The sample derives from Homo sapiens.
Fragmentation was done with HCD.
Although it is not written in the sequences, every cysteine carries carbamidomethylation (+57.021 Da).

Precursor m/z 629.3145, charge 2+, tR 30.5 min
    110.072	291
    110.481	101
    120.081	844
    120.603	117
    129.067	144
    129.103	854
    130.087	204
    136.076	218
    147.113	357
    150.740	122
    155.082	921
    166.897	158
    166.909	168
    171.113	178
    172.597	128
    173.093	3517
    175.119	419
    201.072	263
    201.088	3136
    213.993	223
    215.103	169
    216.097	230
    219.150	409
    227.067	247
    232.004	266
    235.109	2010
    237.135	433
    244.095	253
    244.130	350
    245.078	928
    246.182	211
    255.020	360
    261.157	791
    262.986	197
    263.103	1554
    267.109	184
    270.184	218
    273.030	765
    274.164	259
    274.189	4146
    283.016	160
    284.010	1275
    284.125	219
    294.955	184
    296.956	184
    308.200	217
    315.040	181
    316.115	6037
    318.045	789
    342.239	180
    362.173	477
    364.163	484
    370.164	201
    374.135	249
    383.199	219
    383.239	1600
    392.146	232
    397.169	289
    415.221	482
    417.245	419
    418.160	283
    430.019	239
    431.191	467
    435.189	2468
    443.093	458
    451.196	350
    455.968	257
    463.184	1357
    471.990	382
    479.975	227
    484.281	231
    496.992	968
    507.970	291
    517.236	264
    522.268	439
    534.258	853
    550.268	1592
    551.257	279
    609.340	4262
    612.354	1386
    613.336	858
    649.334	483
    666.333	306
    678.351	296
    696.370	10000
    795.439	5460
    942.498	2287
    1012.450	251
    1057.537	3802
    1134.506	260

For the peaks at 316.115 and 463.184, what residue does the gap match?
Between the peaks lies a gap of 147.069, matching phenylalanine (F), for which the residue mass is 147.068.

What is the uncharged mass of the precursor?
1256.614 Da, the result of (m/z minus 1.00728) times 2.

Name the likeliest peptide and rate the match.
AEDFVSPEHVK, 0.99

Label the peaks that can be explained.
y1 = 147.113 | y2 = 246.182 | y3 = 383.239 | y5 = 609.340 | y6 = 696.370 | y7 = 795.439 | y9 = 1057.537 | b2 = 201.088 | b3 = 316.115 | b4 = 463.184 | b9 = 1012.450 | y1-H2O = 129.103 | y1-NH3 = 130.087 | a2 = 173.093 | a4 = 435.189 | internal ED-H2O = 227.067 | internal DF-CO = 235.109 | internal HV = 237.135 | internal ED = 245.078 | internal DF = 263.103 | internal EH = 267.109 | internal DFV = 362.173 | internal PEH = 364.163 | internal EDF-H2O = 374.135 | internal EDF = 392.146 | internal SPEH = 451.196 | immonium H = 110.072 | immonium F = 120.081

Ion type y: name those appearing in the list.
y1, y2, y3, y5, y6, y7 and y9.